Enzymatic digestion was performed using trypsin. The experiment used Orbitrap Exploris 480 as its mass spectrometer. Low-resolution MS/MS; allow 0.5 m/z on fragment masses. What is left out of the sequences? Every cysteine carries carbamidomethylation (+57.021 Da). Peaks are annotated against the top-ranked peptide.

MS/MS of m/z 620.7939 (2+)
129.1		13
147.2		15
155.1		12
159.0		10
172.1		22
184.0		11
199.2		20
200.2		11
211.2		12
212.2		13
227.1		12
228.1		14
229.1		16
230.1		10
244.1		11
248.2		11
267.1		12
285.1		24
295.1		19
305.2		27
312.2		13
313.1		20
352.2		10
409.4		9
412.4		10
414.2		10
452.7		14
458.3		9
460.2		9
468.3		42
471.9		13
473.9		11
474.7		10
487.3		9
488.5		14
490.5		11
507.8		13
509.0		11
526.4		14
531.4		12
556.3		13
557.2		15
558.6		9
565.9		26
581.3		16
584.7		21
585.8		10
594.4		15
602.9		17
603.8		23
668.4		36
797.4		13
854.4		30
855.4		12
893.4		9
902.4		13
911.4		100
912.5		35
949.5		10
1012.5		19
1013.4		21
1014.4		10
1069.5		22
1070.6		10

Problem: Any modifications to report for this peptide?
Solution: None to report.

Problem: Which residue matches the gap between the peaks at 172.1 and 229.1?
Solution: A difference of 57.0 is observed; it matches glycine (G), residue mass 57.0.

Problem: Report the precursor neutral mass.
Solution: (m/z − 1.00728) × 2 = 1239.573 Da.

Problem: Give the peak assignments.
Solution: y1-18 = 129.1, y1 = 147.2, b2-17 = 155.1, b2 = 172.1, b3-18 = 211.2, b3 = 229.1, y2 = 248.2, y3 = 305.2, b4-18 = 312.2, b4-17 = 313.1, y4 = 468.3, y5 = 581.3, y6 = 668.4, y7 = 797.4, y8 = 854.4, y8+i = 855.4, y9-18 = 893.4, y9 = 911.4, y9+i = 912.5, y10 = 1012.5, y11 = 1069.5, y11+i = 1070.6

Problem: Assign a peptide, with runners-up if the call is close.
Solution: GNGTGGESIYGTK (99%)

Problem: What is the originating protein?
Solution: Peptidyl-prolyl cis-trans isomerase (LOC101251734, A0A3Q7IQ99), residues 78 to 90.

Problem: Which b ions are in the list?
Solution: b2 and b3.

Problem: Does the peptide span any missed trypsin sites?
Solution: No missed cleavages.

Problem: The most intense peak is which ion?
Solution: m/z 911.4, ion y9, the last 9 residues (GGESIYGTK), charge 1+.